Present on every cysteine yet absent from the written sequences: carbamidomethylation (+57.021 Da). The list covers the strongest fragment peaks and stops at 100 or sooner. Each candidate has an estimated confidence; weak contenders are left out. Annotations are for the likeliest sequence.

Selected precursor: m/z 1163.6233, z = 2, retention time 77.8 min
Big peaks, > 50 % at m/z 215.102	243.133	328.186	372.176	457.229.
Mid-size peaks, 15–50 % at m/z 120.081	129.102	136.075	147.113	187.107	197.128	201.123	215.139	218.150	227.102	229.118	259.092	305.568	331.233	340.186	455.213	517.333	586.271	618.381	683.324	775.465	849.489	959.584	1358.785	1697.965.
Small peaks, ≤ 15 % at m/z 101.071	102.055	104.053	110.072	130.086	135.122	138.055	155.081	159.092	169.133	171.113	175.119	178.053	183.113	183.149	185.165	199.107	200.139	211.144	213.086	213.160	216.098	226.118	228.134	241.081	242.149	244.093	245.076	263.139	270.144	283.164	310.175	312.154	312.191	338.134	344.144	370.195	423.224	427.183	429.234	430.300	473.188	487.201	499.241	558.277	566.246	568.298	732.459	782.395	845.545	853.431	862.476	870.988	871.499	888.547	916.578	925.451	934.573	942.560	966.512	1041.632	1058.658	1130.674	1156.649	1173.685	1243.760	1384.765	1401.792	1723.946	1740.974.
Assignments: 102.055 is imm(E) | 129.102 is y1-H2O | 130.086 is y1-NH3 | 147.113 is y1 | 171.113 is int VA | 185.165 is int VL-CO | 187.107 is a2 | 199.107 is int EP-CO | 200.139 is y2-H2O | 201.123 is y2-NH3 | 213.160 is int VL | 215.102 is b2 | 215.139 is int LE-CO | 218.150 is y2 | 227.102 is int EP | 229.118 is int ID | 241.081 is int EE-H2O | 243.133 is int LE | 259.092 is int EE | 310.175 is b3-H2O | 328.186 is b3 | 331.233 is y3 | 340.186 is int PEI | 344.144 is int DLD | 372.176 is int LEE | 429.234 is a4 | 430.300 is y4 | 455.213 is int PEID | 457.229 is b4 | 517.333 is y5 | 558.277 is a5 | 568.298 is int PEIDL | 586.271 is b5 | 618.381 is y6 | 683.324 is b6 | 775.465 is y7 | 862.476 is y16-NH3²⁺ | 870.988 is y16²⁺ | 888.547 is y8 | 925.451 is b8 | 942.560 is y9-NH3 | 959.584 is y9 | 1041.632 is y10-NH3 | 1058.658 is y10 | 1156.649 is y11-NH3 | 1173.685 is y11 | 1384.765 is y13-NH3 | 1401.792 is y13 | 1723.946 is y16-NH3 | 1740.974 is y16
Call: DVLEEPEIDLDVALR(+0.98)TSVIAK - 0.90
Chemical formula: C102H172N24O37 | Calculated monoisotopic mass: 2325.2315 Da | Matched intensity: 68% | Backbone bonds with an ion: 17 of 20 | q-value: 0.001 | Taxon: Mus musculus | Neutral mass: 2325.232 Da | Residues the ladder does not order: D1-V2, E7-I8, D9-L10

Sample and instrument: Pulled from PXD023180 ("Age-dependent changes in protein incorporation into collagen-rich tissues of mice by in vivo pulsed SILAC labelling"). Origin (species): Mus musculus. Conditions of this sample: treatment: pulsed SILAC heavy lysine diet. The digest was prepared with trypsin. Acquired with HCD fragmentation.